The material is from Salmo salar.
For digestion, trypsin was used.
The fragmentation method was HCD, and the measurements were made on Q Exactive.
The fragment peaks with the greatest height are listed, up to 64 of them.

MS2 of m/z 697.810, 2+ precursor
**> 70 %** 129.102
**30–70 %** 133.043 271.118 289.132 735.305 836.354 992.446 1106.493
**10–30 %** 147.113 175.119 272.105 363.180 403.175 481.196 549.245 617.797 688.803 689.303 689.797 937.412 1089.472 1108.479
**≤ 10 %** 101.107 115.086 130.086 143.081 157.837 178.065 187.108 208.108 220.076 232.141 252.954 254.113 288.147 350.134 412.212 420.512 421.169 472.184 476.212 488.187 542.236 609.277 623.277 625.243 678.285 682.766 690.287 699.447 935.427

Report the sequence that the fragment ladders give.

The precursor appears at m/z 697.810 with charge 2+; its neutral mass is 1393.605 Da.

y ladder, starting at 19.018 for water plus a proton, read from the C-terminus:
y1 175.119: +156.101 = R
y2 232.141: +57.022 = G
y3 363.180: +131.039 = M
y ion 549.245: +186.065 = maybe W, or A + D, or E + G; order not shown
y ion 678.285: +129.040 = E
y ion 735.305: +57.020 = G
y ion 836.354: +101.049 = T
y ion 935.427: +99.073 = V
y ion 992.446: +57.019 = G
y ion 1106.493: +114.047 = N
The gap from the last y ion to the whole peptide (MH+) is 288.12, which corresponds to maybe C(+57.02) + K; order not shown

b ions read from the N-terminal end; the starting point is a proton (1.007):
b2 289.132: +288.125 = maybe C(+57.02) + K; order not shown
b3 403.175: +114.043 = N

Together the steps give [288.125]NGVTGE[186.065]MGR, with each open stretch written as its mass.

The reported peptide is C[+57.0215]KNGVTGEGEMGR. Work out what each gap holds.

288.125: C[+57.0215]K, 288.126 by calculation
186.065: GE, 186.064 by calculation
The whole peptide comes to 1393.608 Da, against 1393.605 measured.

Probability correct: 99%
Peak annotations:
| m/z | ion |
|---|---|
| 101.107 | K immonium |
| 133.043 | a1 |
| 175.119 | y1 |
| 232.141 | y2 |
| 271.118 | b2-H2O |
| 272.105 | b2-NH3 |
| 289.132 | b2 |
| 363.180 | y3 |
| 403.175 | b3 |
| 542.236 | b5-NH3 |
| 549.245 | y5 |
| 609.277 | y12-NH3++ |
| 617.797 | y12++ |
| 678.285 | y6 |
| 688.803 | p-H2O++ |
| 689.303 | p-NH3++ |
| 735.305 | y7 |
| 836.354 | y8 |
| 935.427 | y9 |
| 992.446 | y10 |
| 1089.472 | y11-NH3 |
| 1106.493 | y11 |